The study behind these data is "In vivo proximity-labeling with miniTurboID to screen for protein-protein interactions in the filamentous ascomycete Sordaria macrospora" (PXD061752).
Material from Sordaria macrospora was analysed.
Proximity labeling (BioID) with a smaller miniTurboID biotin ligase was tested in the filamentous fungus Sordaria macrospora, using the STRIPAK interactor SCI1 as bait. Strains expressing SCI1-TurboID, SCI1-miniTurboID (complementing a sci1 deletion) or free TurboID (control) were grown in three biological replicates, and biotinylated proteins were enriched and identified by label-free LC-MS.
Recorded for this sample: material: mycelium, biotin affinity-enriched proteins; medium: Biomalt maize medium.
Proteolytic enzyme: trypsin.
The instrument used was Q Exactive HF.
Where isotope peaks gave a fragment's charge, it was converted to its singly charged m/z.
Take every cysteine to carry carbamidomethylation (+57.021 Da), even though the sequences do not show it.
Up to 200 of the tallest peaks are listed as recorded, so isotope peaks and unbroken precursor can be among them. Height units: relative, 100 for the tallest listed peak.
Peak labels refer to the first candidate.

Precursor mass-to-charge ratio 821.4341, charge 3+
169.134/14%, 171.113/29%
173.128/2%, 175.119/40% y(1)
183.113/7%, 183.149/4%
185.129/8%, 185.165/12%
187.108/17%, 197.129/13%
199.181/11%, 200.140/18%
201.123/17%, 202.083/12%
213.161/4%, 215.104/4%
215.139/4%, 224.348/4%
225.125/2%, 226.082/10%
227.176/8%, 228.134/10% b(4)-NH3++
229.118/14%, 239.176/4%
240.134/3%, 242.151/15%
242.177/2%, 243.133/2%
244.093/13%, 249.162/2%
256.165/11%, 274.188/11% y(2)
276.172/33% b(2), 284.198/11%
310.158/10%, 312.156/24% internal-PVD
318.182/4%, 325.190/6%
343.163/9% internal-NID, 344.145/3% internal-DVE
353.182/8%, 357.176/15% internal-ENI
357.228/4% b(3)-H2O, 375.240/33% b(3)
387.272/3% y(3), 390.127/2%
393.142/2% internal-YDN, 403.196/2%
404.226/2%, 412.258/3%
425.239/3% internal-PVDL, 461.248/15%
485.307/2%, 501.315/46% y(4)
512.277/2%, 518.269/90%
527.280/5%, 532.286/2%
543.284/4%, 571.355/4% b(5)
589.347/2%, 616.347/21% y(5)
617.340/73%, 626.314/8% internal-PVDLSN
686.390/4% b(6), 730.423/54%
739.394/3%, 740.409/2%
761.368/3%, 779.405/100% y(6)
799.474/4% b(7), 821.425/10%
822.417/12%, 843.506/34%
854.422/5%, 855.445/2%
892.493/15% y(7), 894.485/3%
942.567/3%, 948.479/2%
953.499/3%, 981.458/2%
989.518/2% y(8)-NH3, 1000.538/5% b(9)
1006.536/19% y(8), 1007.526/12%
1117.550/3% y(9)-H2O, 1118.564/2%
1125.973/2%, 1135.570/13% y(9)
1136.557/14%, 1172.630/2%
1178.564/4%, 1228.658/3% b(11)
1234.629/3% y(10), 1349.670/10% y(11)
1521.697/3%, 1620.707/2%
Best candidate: FKVPVDLSNIDVENIYDNIVR - near certain, 99%
Theoretical neutral mass: 2461.2853 Da; Cleavages seen: 17 of 20; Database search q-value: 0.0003; Protein: Peptidase S59 domain-containing protein (SMACR_03414, A0A8S8ZGR2); Protein's organism: Sordaria macrospora; Neutral mass: 2461.280 Da; Stretches of unproven order: F1-K2, P4-V5, S8-N9